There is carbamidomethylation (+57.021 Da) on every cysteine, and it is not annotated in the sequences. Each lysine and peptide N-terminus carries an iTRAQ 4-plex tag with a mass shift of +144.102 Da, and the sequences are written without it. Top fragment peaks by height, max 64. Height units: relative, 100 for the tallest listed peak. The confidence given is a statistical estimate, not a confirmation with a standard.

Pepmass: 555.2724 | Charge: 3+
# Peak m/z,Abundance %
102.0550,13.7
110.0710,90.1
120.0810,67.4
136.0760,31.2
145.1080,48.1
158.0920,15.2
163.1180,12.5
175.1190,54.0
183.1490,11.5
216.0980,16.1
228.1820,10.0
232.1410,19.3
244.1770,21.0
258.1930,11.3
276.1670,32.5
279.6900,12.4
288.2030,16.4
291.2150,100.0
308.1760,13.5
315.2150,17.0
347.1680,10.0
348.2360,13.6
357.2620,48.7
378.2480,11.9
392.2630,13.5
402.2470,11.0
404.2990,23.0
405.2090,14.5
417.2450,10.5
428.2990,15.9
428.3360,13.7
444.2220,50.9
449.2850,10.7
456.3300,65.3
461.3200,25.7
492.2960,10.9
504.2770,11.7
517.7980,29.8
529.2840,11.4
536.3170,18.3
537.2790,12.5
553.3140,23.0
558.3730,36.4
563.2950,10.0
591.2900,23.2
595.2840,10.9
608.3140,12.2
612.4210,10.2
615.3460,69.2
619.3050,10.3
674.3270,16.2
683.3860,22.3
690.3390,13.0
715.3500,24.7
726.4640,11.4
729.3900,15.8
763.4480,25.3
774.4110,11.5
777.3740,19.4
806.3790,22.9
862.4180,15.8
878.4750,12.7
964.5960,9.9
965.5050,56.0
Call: SPDFTNENPLETR
Match probability: 99%
Also possible: nothing close
Molecular formula: C68[13C]3H110N19[15N]O26
Calculated mass: 1662.7971 Da
Precursor mass error: -1.0 ppm
Matched intensity: 32%
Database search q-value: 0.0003
Species: Mus musculus
Residues the ladder does not order: P2-D3, T5-N6, P9-L10
Peak assignments:
  102.0550 immonium E
  120.0810 immonium F
  145.1080 intact tag
  158.0920 y1-NH3
  175.1190 y1
  232.1410 b1
  276.1670 y2
  308.1760 y5++
  405.2090 y3
  444.2220 b3
  563.2950 a4
  591.2900 b4
  615.3460 y5
  674.3270 b5-H2O
  729.3900 y6
  806.3790 b6

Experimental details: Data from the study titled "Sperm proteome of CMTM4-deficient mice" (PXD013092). The origin of the sample is Mus musculus. Recorded for this sample: material: sperm; itraq mix: Cmtm4 knockout and wild type. Digestion: trypsin. Spectra from Q Exactive.